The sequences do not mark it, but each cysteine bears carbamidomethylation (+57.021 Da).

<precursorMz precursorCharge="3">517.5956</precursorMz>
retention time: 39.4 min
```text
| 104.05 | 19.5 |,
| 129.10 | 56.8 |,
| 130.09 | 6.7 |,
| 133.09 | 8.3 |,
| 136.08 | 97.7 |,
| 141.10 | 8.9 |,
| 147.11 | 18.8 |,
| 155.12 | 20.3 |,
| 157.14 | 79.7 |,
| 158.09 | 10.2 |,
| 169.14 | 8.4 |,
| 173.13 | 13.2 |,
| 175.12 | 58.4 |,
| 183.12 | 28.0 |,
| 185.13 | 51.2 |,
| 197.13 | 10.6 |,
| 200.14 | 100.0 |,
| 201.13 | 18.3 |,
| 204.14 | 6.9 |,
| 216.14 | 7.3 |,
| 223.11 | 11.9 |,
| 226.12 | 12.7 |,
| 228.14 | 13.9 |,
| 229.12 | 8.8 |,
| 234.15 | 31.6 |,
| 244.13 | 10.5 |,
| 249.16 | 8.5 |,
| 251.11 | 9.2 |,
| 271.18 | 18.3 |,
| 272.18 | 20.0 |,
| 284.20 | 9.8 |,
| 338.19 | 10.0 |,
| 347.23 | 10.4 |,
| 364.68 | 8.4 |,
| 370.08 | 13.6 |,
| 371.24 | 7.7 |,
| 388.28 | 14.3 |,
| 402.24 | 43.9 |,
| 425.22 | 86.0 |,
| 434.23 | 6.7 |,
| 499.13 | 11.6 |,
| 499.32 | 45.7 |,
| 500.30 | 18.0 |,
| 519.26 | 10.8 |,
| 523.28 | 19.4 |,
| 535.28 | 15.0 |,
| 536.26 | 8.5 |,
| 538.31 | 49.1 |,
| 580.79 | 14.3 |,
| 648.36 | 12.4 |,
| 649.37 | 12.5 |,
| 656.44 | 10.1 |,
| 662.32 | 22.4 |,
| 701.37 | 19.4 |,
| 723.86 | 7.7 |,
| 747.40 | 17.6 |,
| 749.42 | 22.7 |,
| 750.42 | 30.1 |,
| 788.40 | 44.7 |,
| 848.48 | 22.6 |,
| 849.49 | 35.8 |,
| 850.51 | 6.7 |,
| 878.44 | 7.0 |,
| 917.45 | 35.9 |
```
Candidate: NLYDKESYISYR
ID confidence: 99%
Runners-up: none close
Chemical formula: C70H103N17O23 | Calculated monoisotopic mass: 1549.7413 Da | Error: +15.3 ppm | Observed mass: 1549.765 Da | Residues whose order the peaks leave open: N1-L2
Peak assignments: 136.08: imm. Y, 158.09: y1-NH3, 175.12: y1, 200.14: a2, 228.14: b2, 338.19: y2, 425.22: y3, 523.28: y8^2, 538.31: y4, 580.79: y9^2, 662.32: y10^2, 701.37: y5, 788.40: y6, 917.45: y7
Likely interfering peptide: AIVTLTAESK/2 at m/z 516.81, with 147.11: y1, 185.13: b2, 234.15: y2, 284.20: b3, 434.23: y4, 535.28: y5, 648.36: y6, 749.42: y7, 848.48: y8

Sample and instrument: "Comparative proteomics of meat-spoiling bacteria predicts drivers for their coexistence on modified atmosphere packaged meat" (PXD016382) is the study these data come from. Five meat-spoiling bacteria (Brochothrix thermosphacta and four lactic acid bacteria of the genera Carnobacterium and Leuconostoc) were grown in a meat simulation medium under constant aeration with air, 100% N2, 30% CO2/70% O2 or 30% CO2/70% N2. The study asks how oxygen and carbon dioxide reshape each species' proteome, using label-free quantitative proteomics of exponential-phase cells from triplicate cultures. Proteins were proteolysed with trypsin. Instrument = Q Exactive HF-X; fragmentation = HCD.